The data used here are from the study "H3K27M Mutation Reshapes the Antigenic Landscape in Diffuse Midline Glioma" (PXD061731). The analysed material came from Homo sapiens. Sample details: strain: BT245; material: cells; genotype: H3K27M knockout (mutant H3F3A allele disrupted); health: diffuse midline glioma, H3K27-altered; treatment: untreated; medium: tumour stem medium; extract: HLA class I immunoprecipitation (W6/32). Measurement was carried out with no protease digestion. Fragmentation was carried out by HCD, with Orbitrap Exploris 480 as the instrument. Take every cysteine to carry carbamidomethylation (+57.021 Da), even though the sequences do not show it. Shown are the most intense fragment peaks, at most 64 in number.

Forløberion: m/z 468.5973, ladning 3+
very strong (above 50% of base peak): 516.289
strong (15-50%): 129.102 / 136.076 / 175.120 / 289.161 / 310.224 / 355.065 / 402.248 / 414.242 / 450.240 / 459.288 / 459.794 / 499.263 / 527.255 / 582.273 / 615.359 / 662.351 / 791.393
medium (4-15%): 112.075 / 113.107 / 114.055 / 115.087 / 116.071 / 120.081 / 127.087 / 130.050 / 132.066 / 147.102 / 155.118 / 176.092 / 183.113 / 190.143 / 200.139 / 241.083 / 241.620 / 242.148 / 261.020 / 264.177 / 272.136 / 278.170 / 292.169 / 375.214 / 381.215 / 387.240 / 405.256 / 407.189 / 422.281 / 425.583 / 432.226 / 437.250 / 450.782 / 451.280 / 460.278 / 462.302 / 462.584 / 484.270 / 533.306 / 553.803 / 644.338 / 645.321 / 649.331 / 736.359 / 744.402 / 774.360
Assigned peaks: 437.250 is y3+; 649.331 is y5+; 736.359 is y6+; 425.583 is y10+++; 278.170 is b4++; 484.270 is b8++; 553.803 is b9-NH3++; 136.076 is Y immonium
Plausible peptides:
- ERLRISPDRVY	0.90
Theoretical neutral mass: 1402.7681 Da; Precursor error: +1.4 ppm; Share of listed intensity explained: 8%; Source protein: Macrophage migration inhibitory factor (MIF, P14174); Location: 86-96; Species: Homo sapiens
Probably mixed in: KYLQEEVNINR (3+, m/z 469.25): 175.120 is y1+; 289.161 is y2+; 402.248 is y3+; 516.289 is y4+; 533.306 is b4+; 615.359 is y5+; 662.351 is b5+; 744.402 is y6+; 791.393 is b6+